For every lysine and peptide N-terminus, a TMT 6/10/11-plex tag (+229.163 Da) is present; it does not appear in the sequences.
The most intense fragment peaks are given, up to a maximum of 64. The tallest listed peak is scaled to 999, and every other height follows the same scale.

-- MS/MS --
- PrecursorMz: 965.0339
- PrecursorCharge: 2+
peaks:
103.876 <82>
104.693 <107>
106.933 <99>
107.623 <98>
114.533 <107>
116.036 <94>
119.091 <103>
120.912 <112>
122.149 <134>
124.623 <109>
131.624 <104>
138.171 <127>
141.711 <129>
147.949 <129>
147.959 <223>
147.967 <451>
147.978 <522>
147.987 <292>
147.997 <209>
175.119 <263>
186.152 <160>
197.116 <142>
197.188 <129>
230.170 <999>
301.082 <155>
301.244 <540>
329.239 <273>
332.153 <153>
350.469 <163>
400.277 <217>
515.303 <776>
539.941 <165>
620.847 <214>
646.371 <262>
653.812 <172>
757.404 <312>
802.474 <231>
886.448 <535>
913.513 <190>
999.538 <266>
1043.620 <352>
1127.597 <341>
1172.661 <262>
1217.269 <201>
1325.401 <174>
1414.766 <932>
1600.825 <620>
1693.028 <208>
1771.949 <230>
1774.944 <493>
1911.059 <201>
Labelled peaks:
| m/z | ion |
|---|---|
| 175.119 | y1 |
| 802.474 | y7 |
| 1043.620 | y9 |
| 1172.661 | y10 |
| 1414.766 | y12 |
| 1600.825 | y14 |
| 329.239 | b1 |
| 400.277 | b2 |
| 515.303 | b3 |
| 757.404 | b5 |
| 886.448 | b6 |
| 999.538 | b7 |
| 1127.597 | b8 |
| 913.513 | y8-NH3 |
| 301.244 | a1 |
| 230.170 | intact tag |
Sequence: VADNQELQLSNLLSR
Certainty: 0.99
PTMs: only the fixed ones; Elemental formula: C79[13C]4H142N23[15N]O28; Monoisotopic mass: 1928.0530 Da; Mass error: +0.1 ppm; Intensity explained: 52%; Bond coverage: 8 of 14; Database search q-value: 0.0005; From protein: Telomerase-binding protein EST1A (SMG6, A0A8C0RWT3); Position in protein: 580-594; Taxon: Canis lupus

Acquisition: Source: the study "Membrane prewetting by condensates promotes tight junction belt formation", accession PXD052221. The origin of the sample is Canis lupus familiaris. APEX2 biotin-phenol labelling, SP3 digestion with trypsin, TMT10plex labelling, high-pH fractionation into 6 fractions, nanoLC on Orbitrap Fusion Lumos, data-dependent acquisition. Sample conditions: strain: MDCK-II. Peptides were generated by digestion with trypsin. Tandem mass spectra were obtained on Orbitrap Fusion Lumos.